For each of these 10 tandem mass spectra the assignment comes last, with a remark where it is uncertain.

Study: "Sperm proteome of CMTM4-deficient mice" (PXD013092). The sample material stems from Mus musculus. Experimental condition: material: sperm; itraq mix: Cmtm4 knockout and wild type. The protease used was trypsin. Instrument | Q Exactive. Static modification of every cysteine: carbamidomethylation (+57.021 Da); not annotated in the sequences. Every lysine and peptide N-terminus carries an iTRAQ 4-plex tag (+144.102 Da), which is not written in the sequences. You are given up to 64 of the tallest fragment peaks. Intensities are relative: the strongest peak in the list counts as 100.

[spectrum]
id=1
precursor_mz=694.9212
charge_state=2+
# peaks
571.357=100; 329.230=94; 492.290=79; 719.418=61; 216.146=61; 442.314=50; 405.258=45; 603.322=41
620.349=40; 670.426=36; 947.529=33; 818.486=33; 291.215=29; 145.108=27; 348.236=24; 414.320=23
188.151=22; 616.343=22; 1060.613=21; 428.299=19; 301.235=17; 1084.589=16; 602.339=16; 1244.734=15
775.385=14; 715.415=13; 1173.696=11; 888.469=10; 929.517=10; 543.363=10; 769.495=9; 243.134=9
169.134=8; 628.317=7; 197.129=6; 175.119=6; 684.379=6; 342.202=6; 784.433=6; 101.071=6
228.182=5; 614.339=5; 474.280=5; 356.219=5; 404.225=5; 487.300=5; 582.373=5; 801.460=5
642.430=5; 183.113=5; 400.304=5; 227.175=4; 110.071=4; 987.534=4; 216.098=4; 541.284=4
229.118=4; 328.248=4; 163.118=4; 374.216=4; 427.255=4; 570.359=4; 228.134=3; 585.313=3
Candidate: ALLEVVQSGGK
Conf.: very strong, 99%
Not ruled out: n/a
Theoretical neutral mass: 1387.8278 Da
Share of listed intensity explained: 81%
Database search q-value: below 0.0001
Peaks accounted for: 101.071 [imm. Q], 145.108 [tag ion], 188.151 [a1], 216.098 [internal QS], 216.146 [b1], 227.175 [internal LL], 228.134 [internal VQ], 229.118 [internal EV], 243.134 [internal LE], 291.215 [y1], 301.235 [a2], 329.230 [b2], 342.202 [internal LEV], 348.236 [y2], 356.219 [internal LLE], 405.258 [y3], 414.320 [a3], 442.314 [b3], 474.280 [y4-H2O], 492.290 [y4], 543.363 [a4], 571.357 [b4], 602.339 [y5-H2O], 603.322 [y5-NH3], 620.349 [y5], 642.430 [a5], 670.426 [b5], 719.418 [y6], 769.495 [b6], 801.460 [y7-NH3], 818.486 [y7], 929.517 [y8-H2O], 947.529 [y8], 1060.613 [y9], 1173.696 [y10]

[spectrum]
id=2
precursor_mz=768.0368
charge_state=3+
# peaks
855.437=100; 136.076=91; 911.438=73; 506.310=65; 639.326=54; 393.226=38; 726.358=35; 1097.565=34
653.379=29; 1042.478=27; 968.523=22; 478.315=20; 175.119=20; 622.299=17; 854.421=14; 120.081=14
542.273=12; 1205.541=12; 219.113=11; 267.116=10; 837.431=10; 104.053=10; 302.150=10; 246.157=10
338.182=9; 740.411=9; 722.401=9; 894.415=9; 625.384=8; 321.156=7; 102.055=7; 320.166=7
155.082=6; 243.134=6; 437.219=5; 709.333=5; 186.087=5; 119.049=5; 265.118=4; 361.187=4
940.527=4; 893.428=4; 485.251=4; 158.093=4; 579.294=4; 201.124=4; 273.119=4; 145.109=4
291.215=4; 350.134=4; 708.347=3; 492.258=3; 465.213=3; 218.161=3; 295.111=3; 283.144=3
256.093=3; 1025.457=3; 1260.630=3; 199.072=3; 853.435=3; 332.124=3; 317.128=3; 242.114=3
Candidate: TFIFSDLEYMGQSPGFYR
Conf.: very strong, 99%
Not ruled out: n/a
Theoretical neutral mass: 2301.0898 Da
Share of listed intensity explained: 94%
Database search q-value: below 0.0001
Peaks accounted for: 102.055 [imm. E], 104.053 [imm. M], 120.081 [imm. F], 136.076 [imm. Y], 145.109 [tag ion], 155.082 [internal PG], 158.093 [y1-NH3], 175.119 [y1], 186.087 [internal GQ], 218.161 [a1], 242.114 [internal SPG], 243.134 [internal LE], 246.157 [b1], 267.116 [internal YM-CO], 273.119 [internal GQS], 295.111 [internal YM], 302.150 [internal PGF], 317.128 [internal MGQ], 320.166 [y5 2+], 321.156 [y2-NH3], 332.124 [internal FSD-H2O], 338.182 [y2], 350.134 [internal FSD], 393.226 [b2], 465.213 [internal PGFY], 478.315 [a3], 485.251 [y3], 506.310 [b3], 542.273 [y4], 622.299 [y5-NH3], 625.384 [a4], 639.326 [y5], 653.379 [b4], 708.347 [y6-H2O], 709.333 [y6-NH3], 722.401 [b5-H2O], 726.358 [y6], 740.411 [b5], 837.431 [b6-H2O], 854.421 [y7], 855.437 [b6], 893.428 [y8-H2O], 894.415 [y8-NH3], 911.438 [y8], 940.527 [a7], 968.523 [b7], 1025.457 [y9-NH3], 1042.478 [y9], 1097.565 [b8], 1205.541 [y10], 1260.630 [b9]

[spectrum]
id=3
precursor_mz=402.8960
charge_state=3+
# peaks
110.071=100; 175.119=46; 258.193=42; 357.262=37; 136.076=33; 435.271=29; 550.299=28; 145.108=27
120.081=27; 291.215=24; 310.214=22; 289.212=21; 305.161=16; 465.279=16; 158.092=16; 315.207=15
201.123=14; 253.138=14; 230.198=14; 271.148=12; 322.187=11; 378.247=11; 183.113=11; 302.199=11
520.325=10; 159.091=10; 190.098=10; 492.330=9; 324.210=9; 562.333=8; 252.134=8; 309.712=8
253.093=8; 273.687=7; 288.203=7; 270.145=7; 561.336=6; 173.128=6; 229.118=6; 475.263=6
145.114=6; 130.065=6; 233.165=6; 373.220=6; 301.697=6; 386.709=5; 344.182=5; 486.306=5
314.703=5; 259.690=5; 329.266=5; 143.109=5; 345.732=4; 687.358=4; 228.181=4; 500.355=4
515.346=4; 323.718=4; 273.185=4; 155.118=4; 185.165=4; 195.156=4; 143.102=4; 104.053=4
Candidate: LVYHDLFR
Conf.: very strong, 99%
Not ruled out: n/a
Theoretical neutral mass: 1205.6679 Da
Share of listed intensity explained: 59%
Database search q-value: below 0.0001
Peaks accounted for: 110.071 [imm. H], 120.081 [imm. F], 136.076 [imm. Y], 145.108 [tag ion], 158.092 [y1-NH3], 175.119 [y1], 201.123 [internal DL-CO], 229.118 [internal DL], 230.198 [a1], 253.093 [internal HD], 258.193 [b1], 305.161 [y2-NH3], 322.187 [y2], 329.266 [a2], 344.182 [y5 2+], 357.262 [b2], 386.709 [b5 2+], 435.271 [y3], 492.330 [a3], 520.325 [b3], 550.299 [y4], 687.358 [y5]

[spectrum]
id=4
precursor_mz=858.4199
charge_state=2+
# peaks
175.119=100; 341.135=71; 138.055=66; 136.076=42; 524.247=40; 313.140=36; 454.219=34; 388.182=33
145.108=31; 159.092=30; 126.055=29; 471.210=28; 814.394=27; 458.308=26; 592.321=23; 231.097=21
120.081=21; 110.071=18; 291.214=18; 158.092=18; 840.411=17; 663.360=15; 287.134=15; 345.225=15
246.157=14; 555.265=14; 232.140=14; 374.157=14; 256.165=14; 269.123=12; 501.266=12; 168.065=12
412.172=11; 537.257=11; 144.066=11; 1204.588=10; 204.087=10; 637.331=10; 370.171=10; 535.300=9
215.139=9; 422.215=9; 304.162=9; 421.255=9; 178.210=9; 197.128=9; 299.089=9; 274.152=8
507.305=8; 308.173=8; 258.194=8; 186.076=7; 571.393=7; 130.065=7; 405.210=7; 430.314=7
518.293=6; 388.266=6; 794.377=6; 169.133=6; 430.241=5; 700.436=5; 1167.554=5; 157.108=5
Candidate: LDGCTAFALVYEGR
Conf.: weak, 60%
Not ruled out: n/a
Peaks accounted for: 120.081 [imm. F], 136.076 [imm. Y], 145.108 [tag ion], 157.108 [y1-H2O], 158.092 [y1-NH3], 175.119 [y1], 232.140 [y2], 258.194 [b1], 345.225 [a2], 430.241 [b3], 524.247 [y4]

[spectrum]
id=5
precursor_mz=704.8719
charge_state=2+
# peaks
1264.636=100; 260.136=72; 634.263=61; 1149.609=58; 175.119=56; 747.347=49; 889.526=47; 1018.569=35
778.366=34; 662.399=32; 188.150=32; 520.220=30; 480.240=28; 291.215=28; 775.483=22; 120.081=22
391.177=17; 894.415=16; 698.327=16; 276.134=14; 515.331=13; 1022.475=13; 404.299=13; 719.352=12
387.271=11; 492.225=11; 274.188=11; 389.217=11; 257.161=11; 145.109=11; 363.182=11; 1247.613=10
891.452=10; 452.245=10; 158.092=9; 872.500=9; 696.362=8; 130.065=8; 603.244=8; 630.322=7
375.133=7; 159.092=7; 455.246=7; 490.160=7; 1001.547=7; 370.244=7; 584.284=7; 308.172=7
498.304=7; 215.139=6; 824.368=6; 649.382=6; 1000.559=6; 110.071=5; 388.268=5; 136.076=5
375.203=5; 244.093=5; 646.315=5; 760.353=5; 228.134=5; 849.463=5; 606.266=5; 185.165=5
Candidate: DMENLFQLVR
Conf.: very strong, 99%
Not ruled out: n/a
Theoretical neutral mass: 1407.7302 Da
Share of listed intensity explained: 65%
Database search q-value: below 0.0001
Peaks accounted for: 120.081 [imm. F], 145.109 [tag ion], 158.092 [y1-NH3], 175.119 [y1], 228.134 [internal NL], 244.093 [internal EN], 257.161 [y2-NH3], 260.136 [b1], 274.188 [y2], 276.134 [internal FQ], 363.182 [a2], 370.244 [y3-NH3], 375.133 [internal MEN], 375.203 [internal NLF], 387.271 [y3], 389.217 [internal LFQ], 391.177 [b2], 492.225 [a3], 498.304 [y4-NH3], 515.331 [y4], 520.220 [b3], 606.266 [a4], 634.263 [b4], 662.399 [y5], 696.362 [prec-NH3 2+], 719.352 [a5], 747.347 [b5], 775.483 [y6], 872.500 [y7-NH3], 889.526 [y7], 894.415 [b6], 1000.559 [y8-H2O], 1001.547 [y8-NH3], 1018.569 [y8], 1022.475 [b7], 1149.609 [y9]

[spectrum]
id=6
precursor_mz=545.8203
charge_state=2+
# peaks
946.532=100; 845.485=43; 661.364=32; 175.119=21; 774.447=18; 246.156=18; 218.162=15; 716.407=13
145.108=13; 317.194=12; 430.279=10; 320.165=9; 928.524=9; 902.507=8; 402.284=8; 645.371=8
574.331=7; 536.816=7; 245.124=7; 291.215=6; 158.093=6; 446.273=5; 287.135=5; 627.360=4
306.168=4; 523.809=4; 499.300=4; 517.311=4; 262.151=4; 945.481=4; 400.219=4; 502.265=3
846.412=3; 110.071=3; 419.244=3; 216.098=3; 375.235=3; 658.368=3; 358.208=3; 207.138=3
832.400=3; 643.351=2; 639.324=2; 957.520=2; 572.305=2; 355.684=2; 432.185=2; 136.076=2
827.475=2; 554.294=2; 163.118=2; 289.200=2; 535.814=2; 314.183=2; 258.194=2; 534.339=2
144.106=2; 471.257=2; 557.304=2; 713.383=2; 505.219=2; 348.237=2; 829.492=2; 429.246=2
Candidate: TALSQALSR
Conf.: very strong, 99%
Not ruled out: n/a
Theoretical neutral mass: 1089.6264 Da
Share of listed intensity explained: 59%
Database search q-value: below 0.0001
Peaks accounted for: 145.108 [tag ion], 158.093 [y1-NH3], 175.119 [y1], 216.098 [internal SQ], 218.162 [a1], 245.124 [y2-NH3], 246.156 [b1], 262.151 [y2], 287.135 [internal SQA], 289.200 [a2], 317.194 [b2], 358.208 [y3-NH3], 375.235 [y3], 400.219 [internal ALSQ], 402.284 [a3], 429.246 [y4-NH3], 430.279 [b3], 446.273 [y4], 499.300 [b4-H2O], 517.311 [b4], 536.816 [prec-H2O 2+], 557.304 [y5-NH3], 574.331 [y5], 627.360 [b5-H2O], 643.351 [y6-H2O], 645.371 [b5], 661.364 [y6], 716.407 [b6], 774.447 [y7], 827.475 [y8-H2O], 829.492 [b7], 845.485 [y8]

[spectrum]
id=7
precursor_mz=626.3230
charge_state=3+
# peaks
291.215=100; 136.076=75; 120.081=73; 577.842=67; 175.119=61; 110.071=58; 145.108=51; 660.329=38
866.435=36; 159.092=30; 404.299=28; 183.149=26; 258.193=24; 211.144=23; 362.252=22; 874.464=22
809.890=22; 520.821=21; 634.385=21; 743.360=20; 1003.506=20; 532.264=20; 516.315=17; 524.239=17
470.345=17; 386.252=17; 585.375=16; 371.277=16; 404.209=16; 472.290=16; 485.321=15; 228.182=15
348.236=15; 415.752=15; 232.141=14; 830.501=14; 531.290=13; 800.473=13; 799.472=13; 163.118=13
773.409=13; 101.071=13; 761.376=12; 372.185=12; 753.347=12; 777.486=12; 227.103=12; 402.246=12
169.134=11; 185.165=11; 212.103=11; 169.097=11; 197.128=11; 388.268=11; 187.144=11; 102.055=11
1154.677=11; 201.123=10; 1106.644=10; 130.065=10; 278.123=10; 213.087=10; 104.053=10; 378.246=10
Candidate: CVQQTIETIEENIR
Conf.: very strong, 99%
Not ruled out: n/a
Theoretical neutral mass: 1875.9482 Da
Share of listed intensity explained: 23%
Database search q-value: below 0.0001
Peaks accounted for: 101.071 [imm. Q], 102.055 [imm. E], 145.108 [tag ion], 175.119 [y1], 402.246 [y3], 404.209 [b2], 531.290 [y4], 532.264 [b3], 660.329 [b4], 743.360 [b5-H2O], 761.376 [b5], 773.409 [y6], 874.464 [b6], 1003.506 [b7]

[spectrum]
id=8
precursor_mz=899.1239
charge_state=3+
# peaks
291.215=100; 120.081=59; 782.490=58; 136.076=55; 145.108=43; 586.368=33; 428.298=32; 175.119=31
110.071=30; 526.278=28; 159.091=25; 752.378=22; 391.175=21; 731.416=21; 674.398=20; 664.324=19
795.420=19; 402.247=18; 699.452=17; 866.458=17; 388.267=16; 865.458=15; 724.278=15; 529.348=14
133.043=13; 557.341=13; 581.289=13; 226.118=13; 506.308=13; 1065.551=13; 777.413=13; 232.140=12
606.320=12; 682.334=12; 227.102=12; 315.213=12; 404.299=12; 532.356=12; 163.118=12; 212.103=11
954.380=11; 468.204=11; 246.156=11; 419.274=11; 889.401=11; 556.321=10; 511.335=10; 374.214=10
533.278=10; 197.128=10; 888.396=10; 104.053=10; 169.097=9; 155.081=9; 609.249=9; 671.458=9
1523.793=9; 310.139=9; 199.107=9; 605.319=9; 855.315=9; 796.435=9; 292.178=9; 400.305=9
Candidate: CYITLAQALGMNMGGAPAGPAGTGK
Conf.: strong, 90%
Not ruled out: n/a
Theoretical neutral mass: 2694.3535 Da
Share of listed intensity explained: 35%
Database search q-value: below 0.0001
Peaks accounted for: 104.053 [imm. M], 133.043 [imm. C(cam)], 136.076 [imm. Y], 145.108 [tag ion], 226.118 [internal GAP], 291.215 [y1], 468.204 [b2], 506.308 [y4], 581.289 [b3], 664.324 [b4-H2O], 674.398 [y6], 682.334 [b4], 731.416 [y7], 777.413 [b5-H2O], 795.420 [b5], 866.458 [b6], 1065.551 [b8]

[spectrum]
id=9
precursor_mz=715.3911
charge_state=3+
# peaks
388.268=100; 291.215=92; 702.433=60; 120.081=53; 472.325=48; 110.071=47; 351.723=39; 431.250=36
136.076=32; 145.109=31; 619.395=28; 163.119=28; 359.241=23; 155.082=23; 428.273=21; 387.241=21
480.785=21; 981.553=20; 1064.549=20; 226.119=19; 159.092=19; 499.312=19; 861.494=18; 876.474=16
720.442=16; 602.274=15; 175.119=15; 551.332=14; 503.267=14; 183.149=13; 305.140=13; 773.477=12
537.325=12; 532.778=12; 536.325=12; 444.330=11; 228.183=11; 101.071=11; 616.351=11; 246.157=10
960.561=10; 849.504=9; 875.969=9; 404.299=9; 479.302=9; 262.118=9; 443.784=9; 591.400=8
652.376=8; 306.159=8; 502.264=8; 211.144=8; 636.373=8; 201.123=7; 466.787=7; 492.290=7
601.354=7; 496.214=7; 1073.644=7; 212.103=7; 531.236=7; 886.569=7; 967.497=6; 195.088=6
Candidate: TLLFTFNVPGSGNTYPK
Conf.: very strong, 99%
Not ruled out: n/a
Theoretical neutral mass: 2143.1557 Da
Share of listed intensity explained: 52%
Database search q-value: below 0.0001
Peaks accounted for: 120.081 [imm. F], 136.076 [imm. Y], 145.109 [tag ion], 155.082 [internal PG], 246.157 [b1], 262.118 [internal FN], 291.215 [y1], 359.241 [b2], 388.268 [y2], 444.330 [a3], 472.325 [b3], 532.778 [y9 2+], 551.332 [y3], 591.400 [a4], 619.395 [b4], 652.376 [y4], 702.433 [b5-H2O], 720.442 [b5], 849.504 [b6-H2O], 967.497 [y8], 981.553 [b7], 1064.549 [y9]

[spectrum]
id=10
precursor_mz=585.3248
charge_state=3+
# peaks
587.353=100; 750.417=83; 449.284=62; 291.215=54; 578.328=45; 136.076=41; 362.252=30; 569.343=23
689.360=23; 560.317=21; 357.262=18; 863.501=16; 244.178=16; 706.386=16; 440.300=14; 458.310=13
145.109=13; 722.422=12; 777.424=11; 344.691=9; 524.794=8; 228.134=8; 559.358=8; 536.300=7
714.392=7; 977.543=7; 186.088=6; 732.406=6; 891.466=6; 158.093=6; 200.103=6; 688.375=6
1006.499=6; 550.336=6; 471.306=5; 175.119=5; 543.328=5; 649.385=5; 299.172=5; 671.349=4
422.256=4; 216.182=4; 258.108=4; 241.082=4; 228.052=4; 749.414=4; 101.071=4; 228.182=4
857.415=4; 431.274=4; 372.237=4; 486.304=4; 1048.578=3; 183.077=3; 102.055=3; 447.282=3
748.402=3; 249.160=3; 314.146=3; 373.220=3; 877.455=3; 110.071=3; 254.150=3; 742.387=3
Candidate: VITEYLNAQESAK
Conf.: very strong, 99%
Not ruled out: n/a
Theoretical neutral mass: 1752.9501 Da
Share of listed intensity explained: 86%
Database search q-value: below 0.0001
Peaks accounted for: 101.071 [imm. Q], 102.055 [imm. E], 136.076 [imm. Y], 145.109 [tag ion], 158.093 [internal NA-CO], 186.088 [internal NA], 200.103 [internal AQ], 216.182 [a1], 228.134 [internal LN], 244.178 [b1], 258.108 [internal QE], 291.215 [y1], 299.172 [internal LNA], 314.146 [internal NAQ], 344.691 [y5-H2O 2+], 357.262 [b2], 362.252 [y2], 431.274 [y3-H2O], 440.300 [b3-H2O], 449.284 [y3], 458.310 [b3], 559.358 [a4], 560.317 [y4-H2O], 569.343 [b4-H2O], 578.328 [y4], 587.353 [b4], 688.375 [y5-H2O], 689.360 [y5-NH3], 706.386 [y5], 722.422 [a5], 732.406 [b5-H2O], 750.417 [b5], 777.424 [y6], 863.501 [b6], 891.466 [y7], 977.543 [b7], 1048.578 [b8]